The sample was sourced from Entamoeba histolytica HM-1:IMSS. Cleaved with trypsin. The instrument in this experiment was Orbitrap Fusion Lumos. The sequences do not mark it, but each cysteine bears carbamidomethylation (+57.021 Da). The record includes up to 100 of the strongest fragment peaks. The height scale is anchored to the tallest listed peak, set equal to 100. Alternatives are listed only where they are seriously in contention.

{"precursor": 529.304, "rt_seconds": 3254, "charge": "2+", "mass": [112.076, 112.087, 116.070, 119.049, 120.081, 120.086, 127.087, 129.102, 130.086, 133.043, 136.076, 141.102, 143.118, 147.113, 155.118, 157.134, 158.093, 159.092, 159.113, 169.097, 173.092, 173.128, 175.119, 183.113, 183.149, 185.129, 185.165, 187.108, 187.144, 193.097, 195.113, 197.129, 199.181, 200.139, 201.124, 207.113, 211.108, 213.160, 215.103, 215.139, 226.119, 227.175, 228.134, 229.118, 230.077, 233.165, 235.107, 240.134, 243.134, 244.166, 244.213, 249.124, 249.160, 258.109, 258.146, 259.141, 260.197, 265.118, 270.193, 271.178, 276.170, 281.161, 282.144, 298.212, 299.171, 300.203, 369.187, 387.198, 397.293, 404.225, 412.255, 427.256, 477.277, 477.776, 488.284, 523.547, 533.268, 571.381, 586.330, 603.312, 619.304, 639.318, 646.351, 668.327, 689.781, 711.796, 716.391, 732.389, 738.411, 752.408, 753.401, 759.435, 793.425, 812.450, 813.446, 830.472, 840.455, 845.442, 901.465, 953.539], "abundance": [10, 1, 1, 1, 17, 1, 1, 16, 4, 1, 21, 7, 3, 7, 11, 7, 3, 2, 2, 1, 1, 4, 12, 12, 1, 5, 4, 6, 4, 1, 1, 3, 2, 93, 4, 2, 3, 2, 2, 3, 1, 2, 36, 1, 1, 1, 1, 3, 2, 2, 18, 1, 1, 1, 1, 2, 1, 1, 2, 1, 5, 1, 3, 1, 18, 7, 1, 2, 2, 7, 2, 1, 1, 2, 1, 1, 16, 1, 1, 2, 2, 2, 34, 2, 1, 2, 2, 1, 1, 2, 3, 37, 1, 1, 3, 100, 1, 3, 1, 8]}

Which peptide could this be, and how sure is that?
  NIALLEQTR | 99%

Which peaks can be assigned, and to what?
y1: 175.119
y2: 276.170
y3: 404.225
y4: 533.268
y5: 646.351
y6: 759.435
y7: 830.472
b2: 228.134
b3: 299.171
b4: 412.255
y1-NH3: 158.093
y2-NH3: 259.141
y3-NH3: 387.198
y7-NH3: 813.446
b2-NH3: 211.108
b3-H2O: 281.161
b3-NH3: 282.144
a2: 200.139
a3: 271.178
internal-IA-CO: 157.134
internal-IA: 185.129
internal-LL-CO: 199.181
internal-LE-CO: 215.139
internal-LL: 227.175
internal-LE: 243.134
internal-EQ: 258.109
internal-IAL: 298.212
internal-ALLE: 427.256
Imm-R-NH3: 112.087

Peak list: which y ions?
y1, y2, y3, y4, y5, y6 and y7.

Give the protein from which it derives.
Uncharacterized protein (EHI_104580, C4LZ67), residues 162 to 170.

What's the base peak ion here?
m/z: 830.472 | Ion: y7 | Description: the last 7 residues (ALLEQTR), charge 1+